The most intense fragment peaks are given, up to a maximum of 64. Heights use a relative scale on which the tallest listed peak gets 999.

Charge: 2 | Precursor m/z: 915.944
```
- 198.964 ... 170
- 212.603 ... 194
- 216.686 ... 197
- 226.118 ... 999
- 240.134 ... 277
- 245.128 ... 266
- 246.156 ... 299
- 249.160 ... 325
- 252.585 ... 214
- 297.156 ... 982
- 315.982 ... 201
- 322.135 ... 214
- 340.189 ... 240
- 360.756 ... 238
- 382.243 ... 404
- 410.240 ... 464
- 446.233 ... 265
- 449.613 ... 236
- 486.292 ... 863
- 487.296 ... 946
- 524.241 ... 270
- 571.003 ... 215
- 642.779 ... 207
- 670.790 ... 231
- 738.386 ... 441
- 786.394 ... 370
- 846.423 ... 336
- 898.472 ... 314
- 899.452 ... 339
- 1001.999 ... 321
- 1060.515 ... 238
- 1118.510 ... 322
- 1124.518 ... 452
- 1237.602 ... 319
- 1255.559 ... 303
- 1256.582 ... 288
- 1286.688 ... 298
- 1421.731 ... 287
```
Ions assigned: a2 249.16; y9 1118.51; y10 1255.56; y2 246.16; y4 446.23
Assignment: IYWLHEELWDAEAR
Conf.: high
Modified residues: none | Bonds covered: 4 of 13 | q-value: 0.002 | Measured neutral mass: 1829.873 Da

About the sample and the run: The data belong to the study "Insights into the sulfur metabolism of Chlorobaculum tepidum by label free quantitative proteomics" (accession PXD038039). The biological source of the sample is Chlorobaculum tepidum TLS. Sample conditions: material: whole cell lysate; time: 40 hours post incubation. The protease used was trypsin. Fragmentation by HCD.